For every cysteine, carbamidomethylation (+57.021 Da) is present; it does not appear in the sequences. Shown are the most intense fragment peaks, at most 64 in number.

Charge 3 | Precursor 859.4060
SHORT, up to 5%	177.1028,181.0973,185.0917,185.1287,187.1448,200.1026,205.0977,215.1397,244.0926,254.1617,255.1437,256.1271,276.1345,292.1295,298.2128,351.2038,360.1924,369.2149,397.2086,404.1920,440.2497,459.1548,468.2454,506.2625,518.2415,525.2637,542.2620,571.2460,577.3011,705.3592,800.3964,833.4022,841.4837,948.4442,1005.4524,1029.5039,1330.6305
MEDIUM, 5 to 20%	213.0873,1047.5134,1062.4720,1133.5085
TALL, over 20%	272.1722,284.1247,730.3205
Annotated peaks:
y2	272.17
int PDA	284.12
y6	730.32
int PD	213.09
y9	1062.47
b9	1047.51
y10	1133.51
int FQ	276.13
int PDMD	459.15
b8	948.44
int GF-CO	177.10
int YQ	292.13
y8	1005.45
b4	506.26
y4	518.24
int PDAI	397.21
b9-H2O	1029.50
y2-H2O	254.16
b5	577.30
y2-NH3	255.14
int PD-CO	185.09
b12	1330.63
int QD	244.09
int AI	185.13
b2	215.14
b6	705.36
int PDAIA	468.25
b3-H2O	360.19
int GF	205.10
int QA	200.10
int AGFQ	404.19
a2	187.14
Rank 1: LTYQAQQDVPDAIAGFQPDMDPR (99%)
Chemical formula: C112H170N30O38S; Precursor mass error: -2.0 ppm; Bond coverage: 13 of 22; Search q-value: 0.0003; Taxon: Sordaria macrospora

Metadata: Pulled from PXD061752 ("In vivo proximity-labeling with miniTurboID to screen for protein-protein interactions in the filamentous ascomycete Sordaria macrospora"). The biological material was derived from Sordaria macrospora. Sample conditions: material: mycelium, biotin affinity-enriched proteins; medium: Biomalt maize medium. The digest was prepared with trypsin. Spectra were acquired on Q Exactive HF. Multiply charged fragments may be listed at their singly charged m/z, since the data were charge-deconvoluted.